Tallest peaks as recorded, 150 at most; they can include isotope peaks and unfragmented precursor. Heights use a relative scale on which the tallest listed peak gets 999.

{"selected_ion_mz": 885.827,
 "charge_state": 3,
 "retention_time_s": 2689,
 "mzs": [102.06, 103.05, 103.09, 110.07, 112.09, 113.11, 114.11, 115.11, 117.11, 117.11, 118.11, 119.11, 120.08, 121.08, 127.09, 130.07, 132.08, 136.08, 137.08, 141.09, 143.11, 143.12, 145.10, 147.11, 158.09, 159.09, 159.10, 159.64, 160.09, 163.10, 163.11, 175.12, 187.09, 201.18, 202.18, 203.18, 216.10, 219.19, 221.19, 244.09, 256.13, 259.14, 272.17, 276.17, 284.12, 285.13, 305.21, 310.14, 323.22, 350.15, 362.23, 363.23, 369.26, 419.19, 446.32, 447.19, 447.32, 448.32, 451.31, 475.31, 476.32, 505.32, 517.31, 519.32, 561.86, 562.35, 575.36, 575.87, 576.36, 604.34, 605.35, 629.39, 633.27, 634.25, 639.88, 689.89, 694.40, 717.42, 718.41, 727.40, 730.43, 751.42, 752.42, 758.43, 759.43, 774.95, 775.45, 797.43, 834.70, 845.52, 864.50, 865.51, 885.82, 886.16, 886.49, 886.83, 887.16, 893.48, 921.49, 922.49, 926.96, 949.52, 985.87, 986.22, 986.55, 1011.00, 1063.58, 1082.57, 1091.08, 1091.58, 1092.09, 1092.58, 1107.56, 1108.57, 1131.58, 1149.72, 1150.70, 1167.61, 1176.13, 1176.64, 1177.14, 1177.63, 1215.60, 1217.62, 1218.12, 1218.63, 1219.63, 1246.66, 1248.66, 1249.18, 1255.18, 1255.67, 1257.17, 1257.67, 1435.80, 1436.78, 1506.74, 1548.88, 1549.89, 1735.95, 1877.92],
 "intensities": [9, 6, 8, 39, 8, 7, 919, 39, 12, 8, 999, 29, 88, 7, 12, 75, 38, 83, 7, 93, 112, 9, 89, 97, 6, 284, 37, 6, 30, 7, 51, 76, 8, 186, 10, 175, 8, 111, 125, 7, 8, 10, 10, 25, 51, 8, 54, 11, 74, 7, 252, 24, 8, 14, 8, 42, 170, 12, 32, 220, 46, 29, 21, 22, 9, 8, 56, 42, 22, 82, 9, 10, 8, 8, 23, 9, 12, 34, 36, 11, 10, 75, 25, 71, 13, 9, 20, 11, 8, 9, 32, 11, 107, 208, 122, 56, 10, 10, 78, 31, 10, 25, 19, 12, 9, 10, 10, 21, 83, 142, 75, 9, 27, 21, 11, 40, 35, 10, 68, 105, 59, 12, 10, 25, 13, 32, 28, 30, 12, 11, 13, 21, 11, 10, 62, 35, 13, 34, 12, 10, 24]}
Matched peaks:
| m/z | ion |
|---|---|
| 118.11 | reporter |
| 114.11 | reporter |
| 159.09 | immonium W |
| 362.23 | b1 |
| 475.31 | b2 |
| 886.16 | precursor(3+) isotope |
| 447.32 | a2 |
| 1091.58 | y16(2+) isotope |
| 886.49 | precursor(3+) 2nd isotope |
| 885.82 | precursor(3+) |
| 1091.08 | y16(2+) |
| 136.08 | immonium Y |
| 604.34 | y5 |
| 921.49 | b6 |
| 175.12 | y1 |
| 1092.09 | y16(2+) 2nd isotope |
| 758.43 | b5 |
| 1435.80 | y10 |
| 575.36 | y7(2+) |
| 886.83 | precursor(3+) 3rd isotope |
| 305.21 | intact tag |
| 284.12 | int(PGE) |
| 476.32 | b2 isotope |
| 575.87 | y7(2+) isotope |
| 447.19 | int(PGEY) |
| 1149.72 | y7 |
| 115.11 | reporter |
| 718.41 | y10(2+) |
| 717.42 | y6 |
| 1548.88 | y11 |
| 160.09 | immonium W isotope |
| 119.11 | reporter |
| 1107.56 | b7 |
| 949.52 | y13(2+) |
| 276.17 | y2 |
| 363.23 | b1 isotope |
| 1108.57 | b7 isotope |
| 1082.57 | y16-17(2+) |
| 517.31 | y4 |
| 759.43 | b5 isotope |
| 1506.74 | b11 |
| 1549.89 | y11 isotope |
| 448.32 | a2 isotope |
| 117.11 | reporter |
| 629.39 | b4 |
| 730.43 | a5 |
| 259.14 | y2-17 |
| 774.95 | y11(2+) |
| 102.06 | immonium E |
| 605.35 | y5 isotope |
| 689.89 | y9(2+) |
| 216.10 | int(SQ) |
| 117.11 | reporter |
| 285.13 | int(PGE) isotope |
| 633.27 | int(PGEYW) |
| 112.09 | immonium R-17 |
| 350.15 | int(YW) |
| 113.11 | reporter |
| 137.08 | immonium Y isotope |
| 158.09 | y1-17 |
Candidate: [+304.2054]-GLPGEYWLGNDK[+304.2054]ISQLTR
Assignment confidence: almost certain, 99%
Other candidates: none close
Mods: an iTRAQ 8-plex tag on the N-terminus and an iTRAQ 8-plex tag on K12
Theoretical neutral mass: 2654.4642 Da
Explained intensity: 66%
Backbone bonds with an ion: 14 of 17
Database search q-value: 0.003
Measured neutral mass: 2654.459 Da
Cleavage: one end was not made by the enzyme
Order not shown by the fragments: P3-G4, N10-D11, Q15-L16

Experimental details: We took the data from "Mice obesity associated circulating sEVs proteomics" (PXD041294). The sample: organism: Mus musculus; strain: C57BL/6; material: circulating small extracellular vesicles from blood; extract: ultracentrifugation-purified small extracellular vesicles, tryptic peptides; diet: control diet and high fat diet samples mixed (iTRAQ). Digestion: trypsin. What were the spectra measured on? Q Exactive.